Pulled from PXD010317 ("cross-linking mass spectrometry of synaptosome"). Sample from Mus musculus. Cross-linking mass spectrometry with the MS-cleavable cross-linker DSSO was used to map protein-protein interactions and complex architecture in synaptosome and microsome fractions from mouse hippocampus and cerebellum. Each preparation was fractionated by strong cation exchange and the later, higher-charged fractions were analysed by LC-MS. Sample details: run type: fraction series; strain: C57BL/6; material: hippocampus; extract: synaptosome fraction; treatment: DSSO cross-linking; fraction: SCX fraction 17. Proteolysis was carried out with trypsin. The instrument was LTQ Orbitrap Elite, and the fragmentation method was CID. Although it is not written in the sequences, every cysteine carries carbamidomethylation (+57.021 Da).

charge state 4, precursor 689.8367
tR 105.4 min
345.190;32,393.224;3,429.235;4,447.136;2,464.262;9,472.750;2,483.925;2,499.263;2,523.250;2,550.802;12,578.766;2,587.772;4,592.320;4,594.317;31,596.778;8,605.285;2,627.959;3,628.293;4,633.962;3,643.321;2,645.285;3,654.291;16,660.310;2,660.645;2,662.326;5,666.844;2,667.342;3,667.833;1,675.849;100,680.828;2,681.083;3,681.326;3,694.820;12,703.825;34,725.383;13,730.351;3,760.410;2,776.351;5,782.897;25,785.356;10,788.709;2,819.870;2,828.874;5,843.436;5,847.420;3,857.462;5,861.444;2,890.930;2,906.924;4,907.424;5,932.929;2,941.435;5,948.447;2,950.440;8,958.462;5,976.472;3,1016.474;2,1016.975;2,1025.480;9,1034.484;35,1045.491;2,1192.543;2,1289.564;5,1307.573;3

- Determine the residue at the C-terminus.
  Arginine [R].

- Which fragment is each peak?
  y6^2 = 345.190, y3 = 393.224, y8^2 = 429.235, int DSED = 447.136, y4 = 464.262, y9^2 = 472.750, y13^3 = 483.925, b9-H2O^2 = 523.250, y10^2 = 550.802, b10-H2O^2 = 587.772, y5 = 592.320, y11^2 = 594.317, b10^2 = 596.778, b16^3 = 633.962, b5-H2O = 643.321, b11-H2O^2 = 645.285, b11^2 = 654.291, y12-H2O^2 = 666.844, y12-NH3^2 = 667.342, y12^2 = 675.849, b12-H2O^2 = 694.820, b12^2 = 703.825, y13^2 = 725.383, b6-H2O = 730.351, y7 = 760.410, b13-H2O^2 = 776.351, y14^2 = 782.897, b13^2 = 785.356, b21^3 = 788.709, b14-H2O^2 = 819.870, b14^2 = 828.874, b7-H2O = 843.436, y15^2 = 847.420, y8 = 857.462, b7 = 861.444, y16^2 = 890.930, b15^2 = 906.924, b15^2+i = 907.424, b16-H2O^2 = 941.435, y17^2 = 948.447, b16^2 = 950.440, b8-H2O = 958.462, b8 = 976.472, b18-H2O^2 = 1025.480, b18^2 = 1034.484, b9-H2O = 1045.491, b10 = 1192.543, b11-H2O = 1289.564, b11 = 1307.573

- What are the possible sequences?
  ELDRFSLDSEDVYSRSPAPQAAFR
Confidence: 99%

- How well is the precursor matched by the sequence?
  With a calculated m/z of 689.8373, the error comes to -0.9 ppm.